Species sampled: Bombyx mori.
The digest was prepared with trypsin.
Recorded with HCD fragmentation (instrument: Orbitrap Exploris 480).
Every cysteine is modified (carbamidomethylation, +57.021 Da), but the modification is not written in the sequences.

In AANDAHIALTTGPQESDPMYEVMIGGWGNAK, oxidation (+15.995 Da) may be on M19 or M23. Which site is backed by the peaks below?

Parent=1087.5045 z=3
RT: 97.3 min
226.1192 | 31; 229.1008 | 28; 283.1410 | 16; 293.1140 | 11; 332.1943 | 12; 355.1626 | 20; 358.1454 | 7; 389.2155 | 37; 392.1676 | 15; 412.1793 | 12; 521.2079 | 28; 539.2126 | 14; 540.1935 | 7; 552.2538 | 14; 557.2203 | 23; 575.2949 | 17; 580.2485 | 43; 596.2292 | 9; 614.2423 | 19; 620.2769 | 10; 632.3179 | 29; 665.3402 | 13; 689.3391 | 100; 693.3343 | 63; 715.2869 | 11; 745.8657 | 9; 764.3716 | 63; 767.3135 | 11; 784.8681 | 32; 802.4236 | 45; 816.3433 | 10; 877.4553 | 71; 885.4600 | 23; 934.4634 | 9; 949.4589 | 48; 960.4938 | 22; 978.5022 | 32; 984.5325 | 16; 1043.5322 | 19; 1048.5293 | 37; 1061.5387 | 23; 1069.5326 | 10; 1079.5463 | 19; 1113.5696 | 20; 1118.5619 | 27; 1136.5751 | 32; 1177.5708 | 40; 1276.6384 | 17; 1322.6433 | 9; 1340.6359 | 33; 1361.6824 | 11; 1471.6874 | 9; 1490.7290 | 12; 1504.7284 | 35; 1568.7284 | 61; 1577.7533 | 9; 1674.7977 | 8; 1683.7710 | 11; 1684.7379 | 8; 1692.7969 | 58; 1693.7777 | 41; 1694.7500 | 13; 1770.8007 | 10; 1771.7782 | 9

A fit to y9 at 949.4589, y10 at 1048.5293 and y11 at 1177.5708 is obtained with M23 and not with M19. AANDAHIALTTGPQESDPMYEVM(ox)IGGWGNAK, modified at M23.

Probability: 0.99
Peak assignments:
- internal PQ, 226.12
- internal PM, 229.10
- internal GPQ, 283.14
- internal YE, 293.11
- y3, 332.19
- internal PQE, 355.16
- y4, 389.22
- internal PMY, 392.17
- internal PMYE, 521.21
- a6, 552.25
- internal PQESD, 557.22
- y5, 575.29
- b6, 580.25
- internal PMYEV, 620.28
- y6, 632.32
- a7, 665.34
- y7, 689.34
- b7, 693.33
- b15(2+), 745.87
- b8, 764.37
- internal PMYEVM(ox), 767.31
- y14(2+), 784.87
- y8, 802.42
- b9, 877.46
- y9-CH4SO, 885.46
- y9, 949.46
- b10-H2O, 960.49
- b10, 978.50
- y10-CH4SO, 984.53
- y10, 1048.53
- b11-H2O, 1061.54
- b11, 1079.55
- y11-CH4SO, 1113.57
- b12-H2O, 1118.56
- b12, 1136.58
- y11, 1177.57
- y12-CH4SO, 1276.64
- y12, 1340.64
- b14, 1361.68
- y13, 1471.69
- b15, 1490.73
- y14-CH4SO, 1504.73
- y14, 1568.73
- b16, 1577.75
- y15, 1683.77
- b17, 1692.80
- y16, 1770.80